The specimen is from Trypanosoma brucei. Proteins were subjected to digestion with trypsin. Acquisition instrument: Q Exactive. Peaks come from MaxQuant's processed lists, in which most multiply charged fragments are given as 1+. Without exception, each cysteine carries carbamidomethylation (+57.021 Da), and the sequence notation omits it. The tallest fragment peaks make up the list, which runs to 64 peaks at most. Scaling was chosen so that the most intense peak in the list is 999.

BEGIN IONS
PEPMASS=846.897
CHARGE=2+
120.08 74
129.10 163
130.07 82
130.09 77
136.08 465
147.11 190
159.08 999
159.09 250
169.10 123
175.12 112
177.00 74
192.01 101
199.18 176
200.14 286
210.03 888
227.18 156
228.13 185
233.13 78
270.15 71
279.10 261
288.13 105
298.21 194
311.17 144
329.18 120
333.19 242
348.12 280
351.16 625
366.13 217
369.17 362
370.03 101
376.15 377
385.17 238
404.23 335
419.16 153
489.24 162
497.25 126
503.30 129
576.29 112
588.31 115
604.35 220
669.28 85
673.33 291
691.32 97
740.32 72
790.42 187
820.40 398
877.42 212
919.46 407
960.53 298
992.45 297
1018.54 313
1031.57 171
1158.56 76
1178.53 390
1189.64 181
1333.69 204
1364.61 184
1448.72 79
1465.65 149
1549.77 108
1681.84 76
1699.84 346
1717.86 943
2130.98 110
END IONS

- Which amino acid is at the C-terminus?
  Arginine, R.

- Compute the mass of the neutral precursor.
  Evaluating 2 × (m/z − 1.00728) gives 1691.779 Da.

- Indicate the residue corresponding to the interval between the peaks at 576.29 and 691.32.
  The interval measures 115.03 and matches aspartate (D), residue mass 115.03.

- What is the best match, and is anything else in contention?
  NITWWDSVDCGAIR, probability 0.99

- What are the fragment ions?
  159.09 W immonium, 175.12 y1, 200.14 a2, 228.13 b2, 311.17 b3-H2O, 329.18 b3, 497.25 b4-H2O, 576.29 y5, 691.32 y6, 877.42 y8, 992.45 y9, 1178.53 y10, 1364.61 y11, 1465.65 y12

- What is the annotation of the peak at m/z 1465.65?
  That peak, m/z 1465.65, is y12: the last 12 residues (TWWDSVDCGAIR), charge 1+.